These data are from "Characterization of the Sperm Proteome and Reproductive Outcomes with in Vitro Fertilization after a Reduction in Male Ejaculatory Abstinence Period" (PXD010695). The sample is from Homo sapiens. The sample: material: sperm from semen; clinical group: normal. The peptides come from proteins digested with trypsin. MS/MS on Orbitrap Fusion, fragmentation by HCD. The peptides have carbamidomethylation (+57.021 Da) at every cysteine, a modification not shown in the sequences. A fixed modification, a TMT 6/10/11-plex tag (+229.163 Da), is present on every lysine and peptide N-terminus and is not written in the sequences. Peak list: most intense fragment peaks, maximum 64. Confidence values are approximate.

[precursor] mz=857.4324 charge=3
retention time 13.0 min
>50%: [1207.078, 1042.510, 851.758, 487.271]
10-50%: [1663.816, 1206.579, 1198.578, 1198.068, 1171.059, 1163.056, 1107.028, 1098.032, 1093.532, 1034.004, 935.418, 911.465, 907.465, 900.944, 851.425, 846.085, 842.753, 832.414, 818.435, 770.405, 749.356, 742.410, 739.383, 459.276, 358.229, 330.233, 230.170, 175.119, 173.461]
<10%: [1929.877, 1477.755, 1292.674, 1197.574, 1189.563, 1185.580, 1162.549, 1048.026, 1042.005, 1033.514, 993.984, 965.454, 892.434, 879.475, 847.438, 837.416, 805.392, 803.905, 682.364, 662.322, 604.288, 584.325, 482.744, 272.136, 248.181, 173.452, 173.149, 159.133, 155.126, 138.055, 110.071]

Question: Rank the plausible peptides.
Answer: QEPWHGENAKGESGQSTNR
Match confidence: 0.99
Next best: nothing close

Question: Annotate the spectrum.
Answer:
110.071  H immonium
175.119  y1
230.170  whole tag
272.136  y2-NH3
330.233  a1
358.229  b1
459.276  a2
482.744  b6++
487.271  b2
584.325  b3
604.288  b8++
662.322  y6
682.364  y11++
739.383  y12++
742.410  a4
749.356  y7
770.405  b4
803.905  y13++
818.435  b10++
832.414  y14++
851.425  precursor-H2O+++
851.758  precursor-NH3+++
892.434  y15-NH3++
900.944  y15++
907.465  b5
911.465  b12++
935.418  y9
993.984  y16++
1033.514  y17-H2O++
1034.004  y17-NH3++
1042.510  y17++
1093.532  b7
1098.032  y18-H2O++
1107.028  y18++
1189.563  b8-H2O
1198.578  b18++
1292.674  y10
1477.755  y12
1663.816  y14